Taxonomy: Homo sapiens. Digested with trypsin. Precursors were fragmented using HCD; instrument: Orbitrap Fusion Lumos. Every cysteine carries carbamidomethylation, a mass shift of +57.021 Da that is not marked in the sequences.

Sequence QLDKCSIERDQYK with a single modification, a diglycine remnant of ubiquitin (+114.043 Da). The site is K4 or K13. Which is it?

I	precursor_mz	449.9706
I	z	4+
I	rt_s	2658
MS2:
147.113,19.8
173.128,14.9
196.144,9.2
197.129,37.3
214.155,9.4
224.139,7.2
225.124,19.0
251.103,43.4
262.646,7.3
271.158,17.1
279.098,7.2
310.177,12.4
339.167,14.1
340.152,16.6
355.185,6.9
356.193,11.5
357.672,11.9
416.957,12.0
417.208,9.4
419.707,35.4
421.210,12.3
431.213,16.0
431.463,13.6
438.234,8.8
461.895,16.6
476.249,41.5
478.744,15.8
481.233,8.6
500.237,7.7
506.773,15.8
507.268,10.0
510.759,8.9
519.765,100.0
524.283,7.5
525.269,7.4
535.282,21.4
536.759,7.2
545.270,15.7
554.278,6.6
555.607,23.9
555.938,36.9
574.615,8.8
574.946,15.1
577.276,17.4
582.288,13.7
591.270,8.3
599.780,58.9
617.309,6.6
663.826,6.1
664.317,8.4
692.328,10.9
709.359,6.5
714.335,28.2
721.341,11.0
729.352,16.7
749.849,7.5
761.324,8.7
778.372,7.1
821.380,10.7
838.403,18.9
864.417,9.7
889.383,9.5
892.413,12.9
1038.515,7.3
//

The modification is located at K4, i.e. QLDK[GG]CSIERDQYK. Fits K4, not K13: y7 2+ at 476.249, y8 2+ at 519.765 and y9 2+ at 599.780.

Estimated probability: 99%
Fragment matches:
- y8 2+, 519.765
- y9 2+, 599.780
- y7 2+, 476.249
- y6 2+, 419.707
- y1, 147.113
- b2-NH3, 225.124
- y6, 838.403
- b3-NH3, 340.152
- b3-H2O, 339.167
- b4-NH3, 582.288
- y2, 310.177
- y3-NH3, 421.210
- y6-NH3, 821.380
- a2, 214.155
- y8-H2O 2+, 510.759
- y3, 438.234
- y9-NH3 2+, 591.270
- y8, 1038.515
- b2-H2O, 224.139
- y5 2+, 355.185
- y5, 709.359